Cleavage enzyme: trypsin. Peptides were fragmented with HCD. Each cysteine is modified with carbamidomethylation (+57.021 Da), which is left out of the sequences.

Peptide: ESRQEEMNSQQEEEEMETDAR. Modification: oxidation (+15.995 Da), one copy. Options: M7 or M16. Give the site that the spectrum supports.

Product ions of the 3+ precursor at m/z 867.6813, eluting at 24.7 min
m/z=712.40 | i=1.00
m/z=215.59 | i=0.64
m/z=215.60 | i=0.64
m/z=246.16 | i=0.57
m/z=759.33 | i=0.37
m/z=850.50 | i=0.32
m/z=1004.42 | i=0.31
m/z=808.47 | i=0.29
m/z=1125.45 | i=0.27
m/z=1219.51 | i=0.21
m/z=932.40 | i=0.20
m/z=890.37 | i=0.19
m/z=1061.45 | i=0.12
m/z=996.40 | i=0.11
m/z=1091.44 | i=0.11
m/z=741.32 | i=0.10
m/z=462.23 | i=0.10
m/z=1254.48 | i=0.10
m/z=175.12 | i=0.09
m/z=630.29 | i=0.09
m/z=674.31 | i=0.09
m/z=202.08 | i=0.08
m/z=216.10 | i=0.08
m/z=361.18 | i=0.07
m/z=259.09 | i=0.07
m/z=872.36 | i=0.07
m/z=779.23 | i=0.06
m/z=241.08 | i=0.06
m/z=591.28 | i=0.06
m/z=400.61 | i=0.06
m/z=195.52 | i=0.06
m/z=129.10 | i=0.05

b8 at 1004.42, y9 at 1125.45 and b10 at 1219.51 will fit M16 but will not fit M7. The peptide is ESRQEEMNSQQEEEEM[+15.9949]ETDAR, with the modification on M16.

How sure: confident
Assignments:
175.12 → y1
202.08 → internal NS
216.10 → internal SQ
241.08 → internal EE-18
246.16 → y2
259.09 → internal EE
361.18 → y3
462.23 → y4
591.28 → y5
630.29 → b5
674.31 → y6-64
741.32 → b6-18
759.33 → b6
872.36 → b7-18
890.37 → b7
932.40 → y8-64
996.40 → y8
1004.42 → b8
1061.45 → y9-64
1091.44 → b9
1125.45 → y9
1219.51 → b10
1254.48 → y10